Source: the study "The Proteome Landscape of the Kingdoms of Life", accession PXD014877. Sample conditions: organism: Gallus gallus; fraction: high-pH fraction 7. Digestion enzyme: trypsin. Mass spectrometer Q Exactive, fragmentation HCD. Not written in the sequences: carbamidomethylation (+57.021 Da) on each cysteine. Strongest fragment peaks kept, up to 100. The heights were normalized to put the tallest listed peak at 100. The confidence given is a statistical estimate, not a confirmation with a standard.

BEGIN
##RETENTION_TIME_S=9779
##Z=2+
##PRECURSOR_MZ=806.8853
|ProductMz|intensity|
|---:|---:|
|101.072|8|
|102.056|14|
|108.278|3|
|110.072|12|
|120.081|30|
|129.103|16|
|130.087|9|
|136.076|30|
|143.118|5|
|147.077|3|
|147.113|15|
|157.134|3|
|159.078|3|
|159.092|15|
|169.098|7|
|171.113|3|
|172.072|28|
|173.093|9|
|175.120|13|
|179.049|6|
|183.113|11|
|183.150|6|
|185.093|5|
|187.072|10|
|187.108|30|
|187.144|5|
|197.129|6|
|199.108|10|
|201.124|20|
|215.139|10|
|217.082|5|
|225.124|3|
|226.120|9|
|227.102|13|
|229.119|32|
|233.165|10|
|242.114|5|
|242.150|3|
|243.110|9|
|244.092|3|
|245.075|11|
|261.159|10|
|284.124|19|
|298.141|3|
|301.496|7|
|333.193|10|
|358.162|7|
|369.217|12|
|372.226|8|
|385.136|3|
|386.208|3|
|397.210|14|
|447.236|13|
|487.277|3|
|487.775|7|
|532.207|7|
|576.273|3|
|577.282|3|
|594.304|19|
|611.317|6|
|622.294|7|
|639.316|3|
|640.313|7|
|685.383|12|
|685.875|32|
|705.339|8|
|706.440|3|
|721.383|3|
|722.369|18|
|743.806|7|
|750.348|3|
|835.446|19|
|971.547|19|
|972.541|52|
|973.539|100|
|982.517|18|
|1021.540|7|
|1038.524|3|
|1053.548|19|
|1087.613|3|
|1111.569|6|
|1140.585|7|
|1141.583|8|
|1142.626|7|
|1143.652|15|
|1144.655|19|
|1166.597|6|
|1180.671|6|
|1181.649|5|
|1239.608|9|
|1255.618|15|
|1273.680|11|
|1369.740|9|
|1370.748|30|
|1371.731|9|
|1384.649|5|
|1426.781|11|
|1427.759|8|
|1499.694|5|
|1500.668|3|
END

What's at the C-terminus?
Lysine [K].

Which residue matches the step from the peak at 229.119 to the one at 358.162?
The gap equals 129.043 and corresponds to glutamate (E), which has a residue mass of 129.043.

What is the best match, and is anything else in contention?
  LDEN(deam)SAFLQFNWK, probability 0.99

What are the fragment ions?
101.07	imm Q
102.06	imm E
120.08	imm F
129.10	y1-H2O
130.09	y1-NH3
147.11	y1
159.09	imm W
201.12	a2
229.12	b2
333.19	y2
358.16	b3
447.24	y3
577.28	y4-NH3
594.30	y4
705.34	y5-NH3
722.37	y5
750.35	y12^2
835.45	y6
982.52	y7
1053.55	y8
1140.59	y9
1141.58	y9+i
1255.62	y10
1384.65	y11
1499.69	y12

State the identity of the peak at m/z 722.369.
m/z: 722.369 | Ion: y5 | Description: the last 5 residues (QFNWK), charge 1+

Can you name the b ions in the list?
b2 and b3.

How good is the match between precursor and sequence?
The m/z should be 806.8857 in theory, so the error is -0.5 ppm.

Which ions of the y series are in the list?
y1, y2, y3, y4, y5, y6, y7, y8, y9, y10, y11 and y12.